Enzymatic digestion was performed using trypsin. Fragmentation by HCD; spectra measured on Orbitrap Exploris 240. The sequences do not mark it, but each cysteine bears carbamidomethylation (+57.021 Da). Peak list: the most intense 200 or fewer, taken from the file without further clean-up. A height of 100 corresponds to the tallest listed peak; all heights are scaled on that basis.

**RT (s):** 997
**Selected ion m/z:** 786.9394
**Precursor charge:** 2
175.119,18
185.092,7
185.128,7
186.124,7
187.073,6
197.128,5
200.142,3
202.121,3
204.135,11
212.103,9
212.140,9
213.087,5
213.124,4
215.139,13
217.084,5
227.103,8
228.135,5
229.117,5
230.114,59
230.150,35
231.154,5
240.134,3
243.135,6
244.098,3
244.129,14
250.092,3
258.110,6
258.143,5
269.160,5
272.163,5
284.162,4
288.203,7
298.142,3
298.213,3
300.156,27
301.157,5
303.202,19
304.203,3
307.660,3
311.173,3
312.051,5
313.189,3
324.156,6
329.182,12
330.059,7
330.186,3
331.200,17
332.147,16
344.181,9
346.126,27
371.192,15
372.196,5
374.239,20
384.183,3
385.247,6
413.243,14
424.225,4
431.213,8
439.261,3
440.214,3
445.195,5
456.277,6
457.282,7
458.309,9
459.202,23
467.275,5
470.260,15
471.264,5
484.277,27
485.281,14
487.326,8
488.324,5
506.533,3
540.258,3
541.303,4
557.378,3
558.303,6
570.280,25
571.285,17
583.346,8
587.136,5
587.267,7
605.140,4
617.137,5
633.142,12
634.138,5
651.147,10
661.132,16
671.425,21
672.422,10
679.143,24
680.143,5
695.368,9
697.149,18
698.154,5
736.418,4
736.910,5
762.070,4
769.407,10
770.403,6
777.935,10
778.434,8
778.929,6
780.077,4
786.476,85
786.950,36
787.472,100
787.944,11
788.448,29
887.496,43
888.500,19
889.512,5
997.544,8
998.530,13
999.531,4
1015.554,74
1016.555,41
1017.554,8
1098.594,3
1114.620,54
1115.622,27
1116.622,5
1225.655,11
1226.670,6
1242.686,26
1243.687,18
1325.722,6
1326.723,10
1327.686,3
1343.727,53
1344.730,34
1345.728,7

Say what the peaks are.
175.12 y1
200.14 QV-CO internal
202.12 TQ-CO internal
212.10 TQ-H2O internal
212.14 b2-H2O
213.12 b2-NH3
217.08 TD internal
228.14 QV internal
230.11 TQ internal
230.15 b2
231.15 b2+i
288.20 y2
303.20 a3
304.20 a3+i
311.17 TQV-H2O internal
313.19 b3-H2O
329.18 TQV internal
330.19 TQV internal+i
331.20 b3
458.31 y4
541.30 b5-NH3
557.38 y5
671.43 y6
672.42 y6+i
736.42 y13^2
777.94 prec-H2O^2
778.43 prec-H2O^2+i
778.93 prec-H2O^2+2i
887.50 y8
888.50 y8+i
889.51 y8+2i
997.54 y9-H2O
998.53 y9-NH3
999.53 y9-NH3+i
1015.55 y9
1016.56 y9+i
1017.55 y9+2i
1114.62 y10
1115.62 y10+i
1116.62 y10+2i
1225.66 y11-NH3
1242.69 y11
1243.69 y11+i
1325.72 y12-H2O
1343.73 y12
1344.73 y12+i
1345.73 y12+2i

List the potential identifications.
* TKTQVQTDNVAVLR	99%

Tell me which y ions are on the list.
y1, y2, y4, y5, y6, y8, y9, y10, y11, y12 and y13.